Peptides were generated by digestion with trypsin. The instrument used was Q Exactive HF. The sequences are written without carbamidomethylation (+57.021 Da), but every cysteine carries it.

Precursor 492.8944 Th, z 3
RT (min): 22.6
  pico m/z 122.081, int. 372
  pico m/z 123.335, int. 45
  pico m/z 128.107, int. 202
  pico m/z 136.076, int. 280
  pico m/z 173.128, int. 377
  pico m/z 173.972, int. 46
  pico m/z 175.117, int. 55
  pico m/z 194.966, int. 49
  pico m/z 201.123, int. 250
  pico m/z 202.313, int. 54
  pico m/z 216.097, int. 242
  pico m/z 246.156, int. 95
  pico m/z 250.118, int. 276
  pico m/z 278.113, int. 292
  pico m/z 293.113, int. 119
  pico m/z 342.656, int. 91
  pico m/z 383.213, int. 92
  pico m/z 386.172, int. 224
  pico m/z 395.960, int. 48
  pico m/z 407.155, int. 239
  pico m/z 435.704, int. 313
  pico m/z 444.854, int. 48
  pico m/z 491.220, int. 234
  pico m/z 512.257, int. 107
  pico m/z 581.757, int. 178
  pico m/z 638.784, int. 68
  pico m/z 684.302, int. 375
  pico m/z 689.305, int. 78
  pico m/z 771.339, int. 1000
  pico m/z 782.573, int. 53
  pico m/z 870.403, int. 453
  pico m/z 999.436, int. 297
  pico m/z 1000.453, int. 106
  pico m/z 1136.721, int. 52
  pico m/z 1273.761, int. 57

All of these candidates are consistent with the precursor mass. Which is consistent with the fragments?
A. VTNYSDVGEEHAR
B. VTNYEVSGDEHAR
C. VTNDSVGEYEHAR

B. Count the b and y ions that match: 9 for A, 15 for B and 8 for C.

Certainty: almost certain
Matched peaks: y1 (175.117), y2 (246.156), y3 (383.213), y4 (512.257), y6 (684.302), y6 2+ (342.656), y7 (771.339), y7 2+ (386.172), y8 (870.403), y8 2+ (435.704), y9 (999.436), y10 2+ (581.757), y11 2+ (638.784), y12 2+ (689.305), b2 (201.123), y9-H2O 2+ (491.220), a2 (173.128), int. TN (216.097), int. NY-CO (250.118), int. NY (278.113), int. YE (293.113), int. NYE (407.155), imm. Y (136.076)